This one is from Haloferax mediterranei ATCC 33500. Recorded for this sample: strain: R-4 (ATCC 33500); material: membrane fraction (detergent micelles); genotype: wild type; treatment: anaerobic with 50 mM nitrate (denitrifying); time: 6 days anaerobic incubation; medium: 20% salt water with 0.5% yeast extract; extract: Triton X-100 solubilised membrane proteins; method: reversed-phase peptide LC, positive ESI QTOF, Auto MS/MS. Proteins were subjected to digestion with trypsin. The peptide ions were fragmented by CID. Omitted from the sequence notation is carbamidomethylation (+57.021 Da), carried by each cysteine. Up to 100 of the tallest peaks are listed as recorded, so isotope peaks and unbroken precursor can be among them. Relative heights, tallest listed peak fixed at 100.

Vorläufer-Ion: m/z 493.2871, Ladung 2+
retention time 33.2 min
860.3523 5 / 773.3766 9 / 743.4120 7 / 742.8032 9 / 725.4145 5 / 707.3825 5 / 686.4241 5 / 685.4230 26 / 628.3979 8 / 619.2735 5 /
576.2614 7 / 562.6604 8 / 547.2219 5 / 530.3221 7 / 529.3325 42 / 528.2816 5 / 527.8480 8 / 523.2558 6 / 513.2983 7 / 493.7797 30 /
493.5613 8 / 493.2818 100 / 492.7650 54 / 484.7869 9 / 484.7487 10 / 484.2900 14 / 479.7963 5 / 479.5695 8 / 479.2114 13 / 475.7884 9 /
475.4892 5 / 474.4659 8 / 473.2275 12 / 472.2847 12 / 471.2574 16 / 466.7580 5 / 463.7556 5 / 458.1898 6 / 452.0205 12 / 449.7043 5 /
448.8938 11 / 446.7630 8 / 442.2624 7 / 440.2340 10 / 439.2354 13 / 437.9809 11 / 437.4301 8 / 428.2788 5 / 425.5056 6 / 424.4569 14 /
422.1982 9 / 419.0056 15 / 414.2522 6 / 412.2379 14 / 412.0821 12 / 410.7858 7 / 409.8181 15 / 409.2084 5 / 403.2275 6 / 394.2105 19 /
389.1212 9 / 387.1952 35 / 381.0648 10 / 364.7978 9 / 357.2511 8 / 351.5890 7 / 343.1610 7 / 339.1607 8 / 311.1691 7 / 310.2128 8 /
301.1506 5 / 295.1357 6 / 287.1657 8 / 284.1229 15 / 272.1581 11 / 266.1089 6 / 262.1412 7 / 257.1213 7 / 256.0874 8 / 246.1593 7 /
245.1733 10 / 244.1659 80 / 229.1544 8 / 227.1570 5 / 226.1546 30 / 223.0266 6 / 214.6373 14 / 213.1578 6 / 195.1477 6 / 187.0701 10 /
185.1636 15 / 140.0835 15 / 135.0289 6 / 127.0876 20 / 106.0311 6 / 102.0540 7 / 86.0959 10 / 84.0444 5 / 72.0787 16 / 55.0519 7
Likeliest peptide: EK[Carbamyl]GVTAIPK
Confidence in the match: fairly confident, 85%
Other candidates: something unlisted - doubtful, 15%
PTMs: carbamylation on K2
Chemical formula: C43H76N12O14
Precursor mass error: -0.8 ppm
Explained intensity: 26%
Bond coverage: 6 of 8
Precursor neutral mass: 984.560 Da
Residues the ladder does not order: E1-K2, P8-K9
Fragment matches: 72.0787 is imm. V | 84.0444 is imm. E-H2O | 86.0959 is imm. L/I | 102.0540 is a1 | 226.1546 is y2-H2O | 227.1570 is y2-H2O iso1 | 244.1659 is y2 | 272.1581 is internal-VTA | 284.1229 is b2-NH3 | 301.1506 is b2 | 357.2511 is y3 | 428.2788 is y4 | 439.2354 is b4-H2O | 484.2900 is prec-H2O^2 | 484.7869 is prec-H2O^2 iso1 | 529.3325 is y5 | 628.3979 is y6 | 685.4230 is y7 | 686.4241 is y7 iso1